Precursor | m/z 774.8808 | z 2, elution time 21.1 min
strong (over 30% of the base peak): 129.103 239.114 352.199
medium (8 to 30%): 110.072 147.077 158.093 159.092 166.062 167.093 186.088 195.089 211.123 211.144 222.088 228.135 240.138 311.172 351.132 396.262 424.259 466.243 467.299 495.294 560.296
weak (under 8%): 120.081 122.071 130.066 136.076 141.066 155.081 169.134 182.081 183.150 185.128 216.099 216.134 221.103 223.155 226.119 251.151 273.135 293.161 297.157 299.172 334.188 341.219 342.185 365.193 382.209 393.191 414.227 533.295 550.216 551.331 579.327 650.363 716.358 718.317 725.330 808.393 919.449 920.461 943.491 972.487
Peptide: THLNLASSKDNWY (99%)
Modifications: none; Formula: C69H101N19O22; Theoretical neutral mass: 1547.7369 Da; Share of listed intensity explained: 40%; Backbone bonds with an ion: 7 of 12; From protein: Alginate export domain-containing protein (NITMOv2_4425, A0A0K2GIM6); Position in protein: 484-496; Protein's organism: Nitrospira moscoviensis; Observed mass: 1547.747 Da; Order not fixed by the main ion series: T1-H2, K9-W12
Annotation: 182.081 is y1, 725.330 is y5, 239.114 is b2, 352.199 is b3, 466.243 is b4, 579.327 is b5, 650.363 is b6, 221.103 is b2-H2O, 334.188 is b3-H2O, 211.123 is a2, 551.331 is a5, 299.172 is int. NLA, 341.219 is int. LNL, 365.193 is int. HLN, 110.072 is immonium H, 136.076 is immonium Y, 159.092 is immonium W

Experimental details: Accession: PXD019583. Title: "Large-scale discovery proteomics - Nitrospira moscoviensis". Taxonomy: Nitrospira moscoviensis. Sample details: strain: M-1; genome: NZ_CP011801.1; material: cells; medium: NOB mineral salts medium with nitrite; setting: membrane bioreactor, steady state; extract: membrane protein fraction (DDM solubilised). Proteins were proteolysed with chymotrypsin. The mass spectrometer used for acquisition was Q Exactive.